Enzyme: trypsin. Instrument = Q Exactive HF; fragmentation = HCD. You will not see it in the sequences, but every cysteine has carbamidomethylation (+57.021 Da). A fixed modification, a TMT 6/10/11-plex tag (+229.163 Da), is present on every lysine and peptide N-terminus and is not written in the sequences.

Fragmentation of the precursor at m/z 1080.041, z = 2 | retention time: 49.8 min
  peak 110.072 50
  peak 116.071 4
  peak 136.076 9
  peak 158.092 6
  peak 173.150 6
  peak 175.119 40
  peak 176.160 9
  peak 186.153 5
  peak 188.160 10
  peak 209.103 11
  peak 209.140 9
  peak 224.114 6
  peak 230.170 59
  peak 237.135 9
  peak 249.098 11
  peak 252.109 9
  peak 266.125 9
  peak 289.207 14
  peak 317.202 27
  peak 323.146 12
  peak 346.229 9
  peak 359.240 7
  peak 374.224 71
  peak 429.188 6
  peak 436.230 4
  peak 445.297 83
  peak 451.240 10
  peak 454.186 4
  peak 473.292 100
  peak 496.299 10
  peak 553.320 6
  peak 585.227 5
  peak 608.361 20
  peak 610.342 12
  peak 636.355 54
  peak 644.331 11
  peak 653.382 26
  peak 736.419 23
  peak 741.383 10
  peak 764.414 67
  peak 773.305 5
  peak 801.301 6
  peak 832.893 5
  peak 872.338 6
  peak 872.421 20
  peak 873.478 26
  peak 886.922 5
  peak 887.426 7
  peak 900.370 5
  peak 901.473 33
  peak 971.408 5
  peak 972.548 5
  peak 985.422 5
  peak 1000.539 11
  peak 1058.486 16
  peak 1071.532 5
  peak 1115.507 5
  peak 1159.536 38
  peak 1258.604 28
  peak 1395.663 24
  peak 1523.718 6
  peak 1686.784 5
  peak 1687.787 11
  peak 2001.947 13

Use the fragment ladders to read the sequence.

The neutral mass calculated from the precursor m/z 1080.041 and charge 2+ is 2158.067 Da.

From the C-terminus, the y series, with water plus one proton (19.018) as its origin:
y1 175.119: +156.101 = R
y3 359.240: +184.121 = perhaps A + L/I (order unknown)
y4 496.299: +137.059 = H
y5 553.320: +57.021 = G
y6 610.342: +57.022 = G
y7 741.383: +131.041 = M
y8 872.421: +131.038 = M
y? 1058.486: +186.065 = perhaps W, or A + D, or E + G (order unknown)
y? 1159.536: +101.050 = T
y? 1258.604: +99.068 = V
y? 1395.663: +137.059 = H
y? 1523.718: +128.055 = Q
y? 1686.784: +163.066 = Y
MH+ - last y ion: 472.29 = perhaps R + S, after taking off the terminal +229.16 (order unknown)

b ladder (N-terminus first), start = proton (1.007):
b1 317.202: +316.195 = S with the terminal +229.16
b2 374.224: +57.022 = G
b3 473.292: +99.068 = V
b4 636.355: +163.063 = Y
b5 764.414: +128.059 = Q
b6 901.473: +137.059 = H
b7 1000.539: +99.066 = V

Combined: SGVYQHVT<gap 186.065>MMGGH<gap 184.121>R. These steps give only the mass of each gap.

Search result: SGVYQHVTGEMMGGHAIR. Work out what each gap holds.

GE weighs 186.064, for the gap of 186.065.
AI weighs 184.121, for the gap of 184.121.
The peptide's calculated mass is 2158.061 Da.

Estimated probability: 99%
Assigned peaks: 175.119: y1; 359.240: y3; 496.299: y4; 553.320: y5; 610.342: y6; 741.383: y7; 872.421: y8; 1058.486: y10; 1159.536: y11; 1258.604: y12; 1395.663: y13; 1523.718: y14; 1686.784: y15; 317.202: b1; 374.224: b2; 473.292: b3; 636.355: b4; 764.414: b5; 901.473: b6; 1000.539: b7; 644.331: b10^2+; 158.092: y1-NH3; 289.207: a1; 346.229: a2; 445.297: a3; 608.361: a4; 736.419: a5; 873.478: a6; 972.548: a7; 1071.532: parent-NH3^2+; 209.103: int. HA; 209.140: int. HV-CO; 237.135: int. HV; 252.109: int. GGH; 266.125: int. QH; 323.146: int. GGHA; 429.188: int. YQH; 110.072: imm. H; 136.076: imm. Y; 230.170: tag ion